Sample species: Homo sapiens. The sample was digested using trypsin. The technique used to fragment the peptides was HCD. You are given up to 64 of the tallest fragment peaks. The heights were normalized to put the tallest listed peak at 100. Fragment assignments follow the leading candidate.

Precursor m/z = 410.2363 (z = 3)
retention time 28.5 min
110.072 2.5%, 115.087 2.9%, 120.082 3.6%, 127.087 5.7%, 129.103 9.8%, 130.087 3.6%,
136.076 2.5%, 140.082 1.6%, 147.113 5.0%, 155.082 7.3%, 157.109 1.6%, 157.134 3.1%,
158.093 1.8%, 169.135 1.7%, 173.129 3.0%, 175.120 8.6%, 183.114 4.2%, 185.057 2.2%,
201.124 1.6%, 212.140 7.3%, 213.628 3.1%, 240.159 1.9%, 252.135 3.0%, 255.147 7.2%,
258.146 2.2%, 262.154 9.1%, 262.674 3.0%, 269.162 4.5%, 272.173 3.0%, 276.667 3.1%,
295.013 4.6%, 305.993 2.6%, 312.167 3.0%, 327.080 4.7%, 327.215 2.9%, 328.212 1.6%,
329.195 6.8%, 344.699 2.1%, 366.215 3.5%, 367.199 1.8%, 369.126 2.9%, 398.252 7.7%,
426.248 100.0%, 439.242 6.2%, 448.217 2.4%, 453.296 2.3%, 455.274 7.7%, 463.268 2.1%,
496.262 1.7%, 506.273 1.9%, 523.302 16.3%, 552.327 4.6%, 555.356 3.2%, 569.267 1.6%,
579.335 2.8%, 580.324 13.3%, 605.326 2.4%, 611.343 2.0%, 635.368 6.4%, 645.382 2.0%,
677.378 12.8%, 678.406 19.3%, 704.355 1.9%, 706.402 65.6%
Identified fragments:
127.087 → int GP-28
155.082 → int GP
157.109 → y1-18
158.093 → y1-17
175.120 → y1
213.628 → y4^2
252.135 → int GPP
255.147 → y2-17
262.154 → y5^2
272.173 → y2
276.667 → b6^2
312.167 → y3-17
327.215 → int GLR
329.195 → y3
344.699 → b8-18^2
398.252 → b4
426.248 → y4
455.274 → b5
506.273 → y5-17
523.302 → y5
552.327 → b6
579.335 → y12^2
580.324 → y6
677.378 → y7
678.406 → a8
706.402 → b8
Likeliest peptide: AGLRGPPGPPGPR
Confidence: very high
Competing matches: none close
Molecular formula: C54H89N19O14
Theoretical neutral mass: 1227.6836 Da
Intensity explained: 72%
Species: Homo sapiens
Order taken from the database: G2-R4